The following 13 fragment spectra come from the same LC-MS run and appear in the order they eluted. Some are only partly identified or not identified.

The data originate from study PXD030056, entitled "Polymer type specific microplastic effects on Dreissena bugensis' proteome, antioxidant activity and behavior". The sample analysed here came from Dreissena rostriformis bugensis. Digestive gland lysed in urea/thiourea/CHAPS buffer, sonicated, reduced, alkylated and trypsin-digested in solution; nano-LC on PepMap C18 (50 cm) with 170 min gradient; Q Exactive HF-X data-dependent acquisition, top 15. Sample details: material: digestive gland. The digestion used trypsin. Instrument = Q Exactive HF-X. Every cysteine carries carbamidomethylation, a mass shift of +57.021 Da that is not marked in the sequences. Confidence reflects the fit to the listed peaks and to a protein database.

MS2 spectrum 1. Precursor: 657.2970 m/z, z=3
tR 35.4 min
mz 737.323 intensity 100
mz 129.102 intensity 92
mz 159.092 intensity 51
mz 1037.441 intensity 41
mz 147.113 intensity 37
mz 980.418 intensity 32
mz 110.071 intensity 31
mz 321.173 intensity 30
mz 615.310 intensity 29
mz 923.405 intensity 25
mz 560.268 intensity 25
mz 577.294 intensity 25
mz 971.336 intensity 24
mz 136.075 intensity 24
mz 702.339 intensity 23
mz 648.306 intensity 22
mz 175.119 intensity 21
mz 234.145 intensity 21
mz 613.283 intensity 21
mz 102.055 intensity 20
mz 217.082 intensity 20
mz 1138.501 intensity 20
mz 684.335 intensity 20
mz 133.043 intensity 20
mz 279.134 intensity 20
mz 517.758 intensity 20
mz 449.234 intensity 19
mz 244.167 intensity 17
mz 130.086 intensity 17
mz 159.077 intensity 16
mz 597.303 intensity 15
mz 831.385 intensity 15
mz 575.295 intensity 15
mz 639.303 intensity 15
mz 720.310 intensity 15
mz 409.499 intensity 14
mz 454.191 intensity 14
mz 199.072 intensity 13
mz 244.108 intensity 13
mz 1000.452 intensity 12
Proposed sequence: AGKGEATSETGGWCQQSSK at M+1 - 99%
Backbone bonds with an ion: 12 of 18
Fragment annotation:
  147.113 y(1)
  234.145 y(2)
  321.173 y(3)
  449.234 y(4)
  577.294 y(5)
  737.323 y(6)
  923.405 y(7)
  980.418 y(8)
  1037.441 y(9)
  1138.501 y(10)
  615.310 b(7)
  702.339 b(8)
  831.385 b(9)
  129.102 y(1)-H2O
  130.086 y(1)-NH3
  560.268 y(5)-NH3
  597.303 b(7)-H2O
  684.335 b(8)-H2O
  159.077 internal TG
  199.072 internal SE-H2O
  217.082 internal SE
  244.108 internal GW
  102.055 immonium E
  133.043 immonium C(cam)
  159.092 immonium W

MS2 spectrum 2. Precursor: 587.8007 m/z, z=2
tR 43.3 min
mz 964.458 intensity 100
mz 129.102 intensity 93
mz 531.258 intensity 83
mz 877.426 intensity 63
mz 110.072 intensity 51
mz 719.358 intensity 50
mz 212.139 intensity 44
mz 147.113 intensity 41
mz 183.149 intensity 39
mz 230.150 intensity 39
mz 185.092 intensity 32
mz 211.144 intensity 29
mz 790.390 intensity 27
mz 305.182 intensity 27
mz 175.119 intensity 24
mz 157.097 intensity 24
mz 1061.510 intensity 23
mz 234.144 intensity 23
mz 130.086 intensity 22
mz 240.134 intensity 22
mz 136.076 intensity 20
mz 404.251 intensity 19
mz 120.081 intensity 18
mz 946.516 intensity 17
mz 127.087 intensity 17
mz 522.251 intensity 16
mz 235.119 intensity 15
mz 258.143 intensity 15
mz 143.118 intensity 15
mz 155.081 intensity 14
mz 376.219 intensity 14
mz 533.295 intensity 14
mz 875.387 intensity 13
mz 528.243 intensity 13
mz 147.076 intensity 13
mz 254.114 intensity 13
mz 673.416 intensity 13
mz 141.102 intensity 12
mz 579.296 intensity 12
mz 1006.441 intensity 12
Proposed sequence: LPSSAGEEVASK - 99%
Precursor error: -0.8 ppm; Backbone bonds with an ion: 10 of 11
Fragment annotation:
  147.113 y(1)
  234.144 y(2)
  305.182 y(3)
  404.251 y(4)
  533.295 y(5)
  719.358 y(7)
  790.390 y(8)
  877.426 y(9)
  964.458 y(10)
  1061.510 y(11)
  531.258 y(11)^2
  211.144 b(2)
  129.102 y(1)-H2O
  130.086 y(1)-NH3
  522.251 y(11)-H2O^2
  183.149 a(2)
  157.097 internal PS-CO
  185.092 internal PS
  240.134 internal VAS-H2O
  258.143 internal VAS

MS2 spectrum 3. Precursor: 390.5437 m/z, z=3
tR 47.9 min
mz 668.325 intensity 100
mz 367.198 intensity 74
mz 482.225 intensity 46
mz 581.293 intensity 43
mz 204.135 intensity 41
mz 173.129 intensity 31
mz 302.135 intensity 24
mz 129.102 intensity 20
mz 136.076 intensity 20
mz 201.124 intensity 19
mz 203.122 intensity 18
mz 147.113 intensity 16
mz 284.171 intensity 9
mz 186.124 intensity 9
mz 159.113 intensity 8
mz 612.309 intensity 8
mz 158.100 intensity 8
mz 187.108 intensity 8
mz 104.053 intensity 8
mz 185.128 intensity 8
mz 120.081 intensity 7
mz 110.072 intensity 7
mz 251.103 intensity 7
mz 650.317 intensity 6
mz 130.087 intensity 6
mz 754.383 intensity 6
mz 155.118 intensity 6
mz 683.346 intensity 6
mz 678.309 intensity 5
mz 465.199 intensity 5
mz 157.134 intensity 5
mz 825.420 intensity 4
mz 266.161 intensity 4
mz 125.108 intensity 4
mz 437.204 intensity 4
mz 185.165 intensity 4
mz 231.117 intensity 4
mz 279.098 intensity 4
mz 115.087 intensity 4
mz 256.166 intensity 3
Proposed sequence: MVLAAAGGVDHK at M+1 - 90%
Backbone bonds with an ion: 7 of 11
Fragment annotation:
  147.113 y(1)
  284.171 y(2)
  612.309 y(6)
  683.346 y(7)
  754.383 y(8)
  825.420 y(9)
  231.117 b(2)
  129.102 y(1)-H2O
  130.087 y(1)-NH3
  266.161 y(2)-H2O
  203.122 a(2)
  104.053 immonium M
  110.072 immonium H

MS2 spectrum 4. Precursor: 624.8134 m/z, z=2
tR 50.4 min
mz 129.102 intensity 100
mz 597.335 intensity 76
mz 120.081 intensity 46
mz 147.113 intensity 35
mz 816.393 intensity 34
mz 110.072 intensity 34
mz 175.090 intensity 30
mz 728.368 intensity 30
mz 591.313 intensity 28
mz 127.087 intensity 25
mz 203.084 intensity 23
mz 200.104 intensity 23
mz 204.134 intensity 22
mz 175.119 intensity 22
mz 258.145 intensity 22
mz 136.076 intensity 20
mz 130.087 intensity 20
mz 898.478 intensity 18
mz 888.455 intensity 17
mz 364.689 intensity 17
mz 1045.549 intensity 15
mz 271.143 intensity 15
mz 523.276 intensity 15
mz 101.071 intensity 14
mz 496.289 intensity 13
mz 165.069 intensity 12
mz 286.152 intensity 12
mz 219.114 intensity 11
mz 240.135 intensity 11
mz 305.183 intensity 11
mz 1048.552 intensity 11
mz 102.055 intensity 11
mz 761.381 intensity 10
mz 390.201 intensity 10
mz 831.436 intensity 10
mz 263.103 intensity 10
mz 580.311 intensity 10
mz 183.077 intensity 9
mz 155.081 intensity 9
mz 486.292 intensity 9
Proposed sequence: AMFGLHGQTTGK at M+1 - 99%
Backbone bonds with an ion: 7 of 11
Fragment annotation:
  147.113 y(1)
  204.134 y(2)
  305.183 y(3)
  591.313 y(6)
  728.368 y(7)
  364.689 y(7)^2
  898.478 y(9)
  1045.549 y(10)
  523.276 y(10)^2
  203.084 b(2)
  129.102 y(1)-H2O
  130.087 y(1)-NH3
  175.090 a(2)
  101.071 immonium Q
  110.072 immonium H
  120.081 immonium F

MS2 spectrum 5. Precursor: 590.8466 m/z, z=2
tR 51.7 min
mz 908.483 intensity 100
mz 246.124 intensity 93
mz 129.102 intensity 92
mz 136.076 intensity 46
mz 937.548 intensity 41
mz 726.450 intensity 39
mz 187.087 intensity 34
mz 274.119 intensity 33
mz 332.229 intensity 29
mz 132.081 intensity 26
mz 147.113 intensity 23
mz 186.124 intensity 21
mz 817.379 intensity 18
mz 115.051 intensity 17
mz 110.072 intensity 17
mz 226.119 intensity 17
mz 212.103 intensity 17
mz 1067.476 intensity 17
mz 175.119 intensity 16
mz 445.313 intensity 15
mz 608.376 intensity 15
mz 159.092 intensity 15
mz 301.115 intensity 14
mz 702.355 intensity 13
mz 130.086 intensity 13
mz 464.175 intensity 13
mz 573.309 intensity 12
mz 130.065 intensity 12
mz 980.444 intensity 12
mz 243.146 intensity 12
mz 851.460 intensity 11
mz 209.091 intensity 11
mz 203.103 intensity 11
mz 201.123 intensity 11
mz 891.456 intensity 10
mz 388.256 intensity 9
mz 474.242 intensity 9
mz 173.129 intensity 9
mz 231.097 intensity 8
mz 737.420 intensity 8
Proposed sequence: KNPNPAGILGAK at M+1 - 90%
Backbone bonds with an ion: 4 of 11
Fragment annotation:
  147.113 y(1)
  388.256 y(4)
  726.450 y(8)
  937.548 y(10)
  243.146 b(2)
  129.102 y(1)-H2O
  130.086 y(1)-NH3
  201.123 y(2)-NH3
  226.119 b(2)-NH3

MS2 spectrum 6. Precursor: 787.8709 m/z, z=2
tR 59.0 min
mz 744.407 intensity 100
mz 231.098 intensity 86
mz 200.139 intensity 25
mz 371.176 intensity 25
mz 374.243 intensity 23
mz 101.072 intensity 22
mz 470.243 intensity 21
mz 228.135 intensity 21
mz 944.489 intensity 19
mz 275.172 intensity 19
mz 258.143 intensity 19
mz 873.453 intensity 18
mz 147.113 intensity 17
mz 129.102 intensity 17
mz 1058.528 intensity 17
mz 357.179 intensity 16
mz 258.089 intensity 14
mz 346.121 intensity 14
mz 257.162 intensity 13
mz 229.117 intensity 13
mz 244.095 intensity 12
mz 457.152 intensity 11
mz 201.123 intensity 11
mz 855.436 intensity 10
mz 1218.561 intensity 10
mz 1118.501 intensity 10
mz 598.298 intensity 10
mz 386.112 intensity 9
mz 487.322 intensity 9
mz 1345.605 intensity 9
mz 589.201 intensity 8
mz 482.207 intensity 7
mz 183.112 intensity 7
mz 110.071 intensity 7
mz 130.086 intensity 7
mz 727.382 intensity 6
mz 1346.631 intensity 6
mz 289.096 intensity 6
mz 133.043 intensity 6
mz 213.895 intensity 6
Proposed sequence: no confident match

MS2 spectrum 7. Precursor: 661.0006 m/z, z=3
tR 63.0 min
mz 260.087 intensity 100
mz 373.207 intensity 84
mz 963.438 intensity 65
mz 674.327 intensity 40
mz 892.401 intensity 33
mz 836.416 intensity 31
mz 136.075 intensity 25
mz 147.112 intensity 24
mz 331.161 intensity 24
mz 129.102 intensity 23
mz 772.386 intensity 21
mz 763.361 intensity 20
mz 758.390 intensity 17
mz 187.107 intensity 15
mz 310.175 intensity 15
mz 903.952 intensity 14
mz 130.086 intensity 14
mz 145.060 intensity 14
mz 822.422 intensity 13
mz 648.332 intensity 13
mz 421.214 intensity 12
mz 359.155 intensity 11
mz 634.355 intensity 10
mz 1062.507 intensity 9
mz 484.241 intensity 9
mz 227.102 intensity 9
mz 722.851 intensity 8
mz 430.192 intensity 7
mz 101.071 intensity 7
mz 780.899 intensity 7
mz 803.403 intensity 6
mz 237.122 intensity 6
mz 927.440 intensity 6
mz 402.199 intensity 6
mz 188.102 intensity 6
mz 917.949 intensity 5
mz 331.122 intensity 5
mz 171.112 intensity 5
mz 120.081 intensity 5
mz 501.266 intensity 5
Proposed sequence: not identified

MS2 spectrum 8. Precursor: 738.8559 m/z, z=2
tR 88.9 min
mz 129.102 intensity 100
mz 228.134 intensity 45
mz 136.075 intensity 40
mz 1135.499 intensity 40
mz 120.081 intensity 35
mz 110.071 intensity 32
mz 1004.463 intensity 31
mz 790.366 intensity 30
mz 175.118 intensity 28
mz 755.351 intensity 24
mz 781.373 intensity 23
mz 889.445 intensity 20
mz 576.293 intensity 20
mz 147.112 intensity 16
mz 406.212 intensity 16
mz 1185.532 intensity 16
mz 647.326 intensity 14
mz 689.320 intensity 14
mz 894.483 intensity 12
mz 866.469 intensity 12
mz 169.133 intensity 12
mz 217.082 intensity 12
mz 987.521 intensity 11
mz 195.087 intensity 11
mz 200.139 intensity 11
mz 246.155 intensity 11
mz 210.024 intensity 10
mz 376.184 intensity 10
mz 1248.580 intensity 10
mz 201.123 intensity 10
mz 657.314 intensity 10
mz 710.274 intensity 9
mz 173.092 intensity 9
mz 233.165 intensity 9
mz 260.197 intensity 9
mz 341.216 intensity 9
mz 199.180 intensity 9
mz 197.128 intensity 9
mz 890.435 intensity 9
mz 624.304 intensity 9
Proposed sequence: GGIIMDVTNAEEAR at M+1 - 90%
Backbone bonds with an ion: 8 of 13
Fragment annotation:
  175.118 y(1)
  246.155 y(2)
  689.320 y(6)
  790.366 y(7)
  889.445 y(8)
  1004.463 y(9)
  1135.499 y(10)
  1248.580 y(11)
  228.134 b(3)
  341.216 b(4)
  200.139 a(3)

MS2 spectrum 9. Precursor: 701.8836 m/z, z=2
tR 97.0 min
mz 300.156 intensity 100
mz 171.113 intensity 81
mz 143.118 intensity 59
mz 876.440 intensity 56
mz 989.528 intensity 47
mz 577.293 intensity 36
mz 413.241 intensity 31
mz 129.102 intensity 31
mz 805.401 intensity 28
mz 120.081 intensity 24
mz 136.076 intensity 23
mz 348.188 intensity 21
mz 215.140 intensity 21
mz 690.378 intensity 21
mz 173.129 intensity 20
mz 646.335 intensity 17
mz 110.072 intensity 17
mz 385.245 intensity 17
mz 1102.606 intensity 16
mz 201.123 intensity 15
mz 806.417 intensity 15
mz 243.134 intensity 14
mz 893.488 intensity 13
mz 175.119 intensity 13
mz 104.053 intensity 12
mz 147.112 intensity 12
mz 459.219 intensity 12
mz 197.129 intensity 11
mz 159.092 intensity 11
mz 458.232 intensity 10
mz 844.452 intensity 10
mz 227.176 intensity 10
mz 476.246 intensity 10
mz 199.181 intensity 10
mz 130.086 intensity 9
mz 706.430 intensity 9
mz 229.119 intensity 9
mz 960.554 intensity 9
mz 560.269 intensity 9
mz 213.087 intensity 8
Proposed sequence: AVEILADITQNSK at M+1 - 99%
Backbone bonds with an ion: 10 of 12
Fragment annotation:
  147.112 y(1)
  348.188 y(3)
  476.246 y(4)
  577.293 y(5)
  690.378 y(6)
  805.401 y(7)
  876.440 y(8)
  989.528 y(9)
  1102.606 y(10)
  171.113 b(2)
  300.156 b(3)
  413.241 b(4)
  129.102 y(1)-H2O
  130.086 y(1)-NH3
  458.232 y(4)-H2O
  459.219 y(4)-NH3
  560.269 y(5)-NH3
  143.118 a(2)
  385.245 a(4)
  197.129 internal IT-H2O
  199.181 internal IL-CO
  201.123 internal VE-CO
  215.140 internal IT
  227.176 internal IL
  229.119 internal VE
  243.134 internal EI

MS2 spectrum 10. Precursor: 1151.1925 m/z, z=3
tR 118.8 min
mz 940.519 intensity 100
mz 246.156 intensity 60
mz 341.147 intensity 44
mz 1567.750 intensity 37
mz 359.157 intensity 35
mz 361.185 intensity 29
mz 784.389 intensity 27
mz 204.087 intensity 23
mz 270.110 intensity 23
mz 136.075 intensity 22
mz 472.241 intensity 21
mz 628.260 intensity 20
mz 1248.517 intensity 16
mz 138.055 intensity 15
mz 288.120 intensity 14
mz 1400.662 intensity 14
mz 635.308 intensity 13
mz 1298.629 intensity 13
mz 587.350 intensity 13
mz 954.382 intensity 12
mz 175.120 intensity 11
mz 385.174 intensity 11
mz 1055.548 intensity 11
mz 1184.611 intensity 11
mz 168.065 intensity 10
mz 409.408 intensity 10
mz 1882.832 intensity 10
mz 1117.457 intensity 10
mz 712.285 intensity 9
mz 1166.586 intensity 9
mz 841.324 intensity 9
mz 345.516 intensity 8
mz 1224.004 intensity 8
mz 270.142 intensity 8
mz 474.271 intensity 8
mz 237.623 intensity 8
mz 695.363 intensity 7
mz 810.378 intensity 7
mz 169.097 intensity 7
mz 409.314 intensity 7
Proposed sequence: DATAIYIEGTAHCAN(+0.98)MYPATDQDPQQLIDAR at M+1 - 45%; alternatively DATAIYIEGTAHCANMYPATDQDPQQLIDAR at M+2 - 45%
The extra dalton could be deamidation or an isotope peak.
Fragment annotation (best match):
  175.120 y(1)
  246.156 y(2)
  361.185 y(3)
  474.271 y(4)
  587.350 y(5)
  940.519 y(8)
  1055.548 y(9)
  1298.629 y(11)
  1567.750 y(14)
  784.389 y(14)^2
  288.120 b(3)
  359.157 b(4)
  472.241 b(5)
  635.308 b(6)
  1166.586 y(10)-NH3
  270.110 b(3)-H2O
  341.147 b(4)-H2O
  169.097 internal PA
  385.174 internal PATD
  628.260 internal PATDQD
  136.075 immonium Y

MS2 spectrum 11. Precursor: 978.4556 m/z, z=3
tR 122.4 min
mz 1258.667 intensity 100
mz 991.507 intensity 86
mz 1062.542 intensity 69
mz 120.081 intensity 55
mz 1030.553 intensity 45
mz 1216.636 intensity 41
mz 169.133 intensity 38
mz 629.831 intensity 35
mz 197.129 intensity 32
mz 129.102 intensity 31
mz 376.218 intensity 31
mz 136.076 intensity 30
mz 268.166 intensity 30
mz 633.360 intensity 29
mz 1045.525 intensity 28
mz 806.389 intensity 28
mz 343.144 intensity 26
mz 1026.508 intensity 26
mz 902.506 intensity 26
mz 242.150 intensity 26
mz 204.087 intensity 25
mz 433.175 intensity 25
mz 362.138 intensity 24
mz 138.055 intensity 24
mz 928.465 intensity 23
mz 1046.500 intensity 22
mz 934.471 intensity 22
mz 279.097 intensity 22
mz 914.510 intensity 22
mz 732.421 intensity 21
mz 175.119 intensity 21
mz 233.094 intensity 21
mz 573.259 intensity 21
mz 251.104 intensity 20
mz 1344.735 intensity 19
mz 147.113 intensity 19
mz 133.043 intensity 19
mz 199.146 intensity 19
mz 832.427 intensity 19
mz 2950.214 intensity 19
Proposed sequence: MTEAPLM(+15.99)CAYCVTEPVAGSDVSGIQTK at M+2 - 80%; alternatively MTEAP(+15.99)LMCAYCVTEPVAGSDVSGIQTK at M+2 - 10%
These differ only in where the modification sits.
Fragment annotation (best match):
  147.113 y(1)
  376.218 y(3)
  633.360 y(6)
  732.421 y(7)
  934.471 y(9)
  991.507 y(10)
  1062.542 y(11)
  1258.667 y(13)
  629.831 y(13)^2
  233.094 b(2)
  362.138 b(3)
  433.175 b(4)
  129.102 y(1)-H2O
  1045.525 y(11)-NH3
  169.133 internal PV-CO
  197.129 internal PV
  242.150 internal IQ
  268.166 internal PVA
  133.043 immonium C(cam)
  136.076 immonium Y

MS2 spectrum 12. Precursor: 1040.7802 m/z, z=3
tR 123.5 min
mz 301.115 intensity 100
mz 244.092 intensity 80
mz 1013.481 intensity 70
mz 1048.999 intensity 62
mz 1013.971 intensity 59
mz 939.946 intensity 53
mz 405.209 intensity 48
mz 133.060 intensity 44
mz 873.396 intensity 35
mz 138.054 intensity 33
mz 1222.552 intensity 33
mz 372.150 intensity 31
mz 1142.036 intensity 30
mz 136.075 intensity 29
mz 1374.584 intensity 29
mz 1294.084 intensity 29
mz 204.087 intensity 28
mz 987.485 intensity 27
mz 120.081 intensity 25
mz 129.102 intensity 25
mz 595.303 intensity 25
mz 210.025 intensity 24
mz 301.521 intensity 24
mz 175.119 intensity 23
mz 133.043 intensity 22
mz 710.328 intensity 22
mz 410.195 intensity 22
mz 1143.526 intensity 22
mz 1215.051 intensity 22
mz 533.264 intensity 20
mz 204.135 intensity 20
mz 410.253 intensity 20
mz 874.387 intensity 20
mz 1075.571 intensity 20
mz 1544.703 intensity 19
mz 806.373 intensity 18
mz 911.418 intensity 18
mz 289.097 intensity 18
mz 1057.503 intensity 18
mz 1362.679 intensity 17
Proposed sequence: DQGACGSCWAFGCVEAATDRICIQSNGK at M+2 - 99%
Backbone bonds with an ion: 15 of 27
Fragment annotation:
  204.135 y(2)
  405.209 y(4)
  533.264 y(5)
  806.373 y(7)
  1075.571 y(9)
  1362.679 y(12)
  911.418 y(16)^2
  939.946 y(17)^2
  1013.481 y(18)^2
  1048.999 y(19)^2
  1142.036 y(20)^2
  1294.084 y(23)^2
  244.092 b(2)
  301.115 b(3)
  372.150 b(4)
  129.102 y(1)-H2O
  289.097 internal GAC
  120.081 immonium F
  133.043 immonium C(cam)

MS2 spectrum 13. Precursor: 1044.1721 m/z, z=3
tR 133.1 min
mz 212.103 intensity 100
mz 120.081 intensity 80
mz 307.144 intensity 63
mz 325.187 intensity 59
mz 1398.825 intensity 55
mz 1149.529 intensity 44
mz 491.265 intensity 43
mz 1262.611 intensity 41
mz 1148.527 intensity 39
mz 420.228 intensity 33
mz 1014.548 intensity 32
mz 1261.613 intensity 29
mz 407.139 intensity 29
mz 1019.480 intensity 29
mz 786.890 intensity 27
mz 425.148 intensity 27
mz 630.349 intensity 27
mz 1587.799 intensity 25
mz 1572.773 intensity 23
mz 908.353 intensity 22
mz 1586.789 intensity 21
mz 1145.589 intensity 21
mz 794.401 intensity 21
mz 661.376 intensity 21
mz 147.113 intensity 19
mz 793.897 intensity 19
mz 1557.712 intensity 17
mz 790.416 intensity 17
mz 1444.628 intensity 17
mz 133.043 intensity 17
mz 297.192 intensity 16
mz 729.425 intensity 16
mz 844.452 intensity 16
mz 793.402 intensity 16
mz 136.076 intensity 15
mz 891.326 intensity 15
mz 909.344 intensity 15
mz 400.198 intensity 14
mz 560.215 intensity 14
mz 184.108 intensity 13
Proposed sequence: FAEDATVGHADVSSGIPSGWMGLDVGPESIK at M+1 - 90%
Backbone bonds with an ion: 8 of 30
Fragment annotation:
  147.113 y(1)
  630.349 y(6)
  729.425 y(7)
  844.452 y(8)
  1014.548 y(10)
  1145.589 y(11)
  1572.773 y(15)
  786.890 y(15)^2
  1444.628 b(15)
  1557.712 b(16)
  120.081 immonium F